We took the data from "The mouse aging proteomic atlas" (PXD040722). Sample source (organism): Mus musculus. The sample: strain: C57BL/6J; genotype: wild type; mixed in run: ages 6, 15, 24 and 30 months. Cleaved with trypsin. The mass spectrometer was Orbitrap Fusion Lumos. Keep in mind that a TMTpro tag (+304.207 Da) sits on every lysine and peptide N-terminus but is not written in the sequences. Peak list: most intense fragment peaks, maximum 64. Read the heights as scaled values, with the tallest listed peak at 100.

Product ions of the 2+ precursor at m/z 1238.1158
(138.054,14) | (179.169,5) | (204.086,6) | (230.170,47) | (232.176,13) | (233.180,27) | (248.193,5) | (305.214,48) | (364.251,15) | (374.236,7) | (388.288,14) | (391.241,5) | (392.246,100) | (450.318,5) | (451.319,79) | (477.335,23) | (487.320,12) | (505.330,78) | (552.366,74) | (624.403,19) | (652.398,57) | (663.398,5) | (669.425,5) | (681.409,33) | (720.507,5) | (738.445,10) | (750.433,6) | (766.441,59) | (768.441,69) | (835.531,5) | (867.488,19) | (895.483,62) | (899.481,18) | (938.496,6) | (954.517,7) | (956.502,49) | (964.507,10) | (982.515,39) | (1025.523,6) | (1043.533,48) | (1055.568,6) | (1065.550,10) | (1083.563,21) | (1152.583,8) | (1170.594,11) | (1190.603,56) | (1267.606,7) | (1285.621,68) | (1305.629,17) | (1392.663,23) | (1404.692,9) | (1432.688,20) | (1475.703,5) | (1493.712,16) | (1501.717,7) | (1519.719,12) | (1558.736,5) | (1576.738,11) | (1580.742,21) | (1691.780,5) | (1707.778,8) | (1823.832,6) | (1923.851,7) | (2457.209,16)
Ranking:
1. SLFNESTSDFSGMSETK (0.99)
Mods: only the fixed ones | Precursor error: +1.5 ppm | Matched intensity: 88% | Bonds covered: 16 of 16 | Species: Mus musculus | Neutral mass: 2474.217 Da | Residues whose order the peaks leave open: none
Annotation:
m/z 451.319: y1 +K
m/z 552.366: y2 +T
m/z 681.409: y3 +E
m/z 768.441: y4 +S
m/z 899.481: y5 +M
m/z 956.502: y6 +G
m/z 1043.533: y7 +S
m/z 1190.603: y8 +F
m/z 1305.629: y9 +D
m/z 1392.663: y10 +S
m/z 1493.712: y11 +T
m/z 1580.742: y12 +S
m/z 1823.832: y14 +NE
m/z 392.246: b1 +S
m/z 505.330: b2 +L
m/z 652.398: b3 +F
m/z 766.441: b4 +N
m/z 895.483: b5 +E
m/z 982.515: b6 +S
m/z 1083.563: b7 +T
m/z 1170.594: b8 +S
m/z 1285.621: b9 +D
m/z 1432.688: b10 +F
m/z 1519.719: b11 +S
m/z 1576.738: b12 +G
m/z 1707.778: b13 +M
m/z 1923.851: b15 +SE
m/z 663.398: y3-H2O
m/z 750.433: y4-H2O
m/z 938.496: y6-H2O
m/z 1025.523: y7-H2O
m/z 1475.703: y11-H2O
m/z 1691.780: y13-H2O
m/z 487.320: b2-H2O
m/z 964.507: b6-H2O
m/z 1065.550: b7-H2O
m/z 1152.583: b8-H2O
m/z 1267.606: b9-H2O
m/z 1501.717: b11-H2O
m/z 1558.736: b12-H2O
m/z 364.251: a1
m/z 477.335: a2
m/z 624.403: a3
m/z 738.445: a4
m/z 867.488: a5
m/z 954.517: a6
m/z 1055.568: a7
m/z 1404.692: a10
m/z 305.214: tag ion